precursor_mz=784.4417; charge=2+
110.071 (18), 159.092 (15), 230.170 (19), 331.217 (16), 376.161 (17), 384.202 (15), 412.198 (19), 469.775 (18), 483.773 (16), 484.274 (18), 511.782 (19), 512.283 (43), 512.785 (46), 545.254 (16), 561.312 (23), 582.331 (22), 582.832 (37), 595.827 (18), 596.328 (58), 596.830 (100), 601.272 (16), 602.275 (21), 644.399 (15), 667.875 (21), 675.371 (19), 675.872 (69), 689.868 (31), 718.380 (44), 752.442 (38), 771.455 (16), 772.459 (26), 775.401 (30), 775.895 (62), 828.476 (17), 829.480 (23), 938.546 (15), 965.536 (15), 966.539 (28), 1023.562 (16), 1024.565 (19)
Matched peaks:
mz,ion
331.217,b1 +[TMT6plex]-T
752.442,precursor-CH4SO^2
230.170,whole tag
Proposed sequence: [TMT6plex]-TVLSTAM[Oxidation]QDK[TMT6plex] (uncertain)
Measured neutral mass: 1566.869 Da

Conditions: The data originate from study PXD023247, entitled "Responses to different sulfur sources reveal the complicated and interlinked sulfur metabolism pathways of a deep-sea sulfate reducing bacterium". Source species: Oceanidesulfovibrio marinus. Sample details: run type: fraction series; strain: CS1; material: cells. Proteins were proteolysed with trypsin. MS2 spectra: HCD, acquired on Q Exactive Plus.